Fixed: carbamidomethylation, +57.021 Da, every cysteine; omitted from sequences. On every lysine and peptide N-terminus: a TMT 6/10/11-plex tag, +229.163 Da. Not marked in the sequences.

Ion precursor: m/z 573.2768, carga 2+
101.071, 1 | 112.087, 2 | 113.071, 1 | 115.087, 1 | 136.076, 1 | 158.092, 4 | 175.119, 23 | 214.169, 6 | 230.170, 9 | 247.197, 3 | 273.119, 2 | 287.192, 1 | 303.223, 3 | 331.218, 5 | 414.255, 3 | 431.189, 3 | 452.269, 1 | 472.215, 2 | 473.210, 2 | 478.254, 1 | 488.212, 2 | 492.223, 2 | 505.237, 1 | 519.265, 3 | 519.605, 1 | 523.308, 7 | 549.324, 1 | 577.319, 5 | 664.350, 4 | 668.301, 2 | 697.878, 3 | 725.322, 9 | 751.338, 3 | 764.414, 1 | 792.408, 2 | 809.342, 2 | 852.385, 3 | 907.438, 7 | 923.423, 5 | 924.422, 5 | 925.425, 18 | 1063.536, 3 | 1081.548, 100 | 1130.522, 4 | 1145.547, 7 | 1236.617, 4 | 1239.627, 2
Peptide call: TM[Oxidation]YSQDR (almost certain)
Calculated monoisotopic mass: 1144.5386 Da; Share of listed intensity explained: 31%; Backbone bonds with an ion: 4 of 6; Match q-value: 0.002; Species: Homo sapiens; Order taken from the database: S4-D6
Marked peaks:
175.119 → y1
230.170 → tag ion
1145.547 → precursor
907.438 → b6-64
577.319 → b3-64
331.218 → b1
158.092 → y1-17
664.350 → b4-64
303.223 → a1
414.255 → b2-64
751.338 → y6-64
112.087 → immonium R-17
273.119 → y2-17
488.212 → y4-17
668.301 → y5
792.408 → b5-64
136.076 → immonium Y
505.237 → y4
478.254 → b2
101.071 → immonium Q

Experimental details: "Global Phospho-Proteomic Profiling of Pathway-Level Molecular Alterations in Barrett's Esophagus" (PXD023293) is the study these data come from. Source organism: Homo sapiens. Sample conditions: material: esophageal biopsy; multiplexed: Barrett's esophagus, paired adjacent normal and non-Barrett's control biopsies. For digestion, trypsin was used. The peptides were measured on Q Exactive HF-X. These are deconvoluted peaks, so an ion of higher charge, the precursor included, can appear at its 1+ m/z.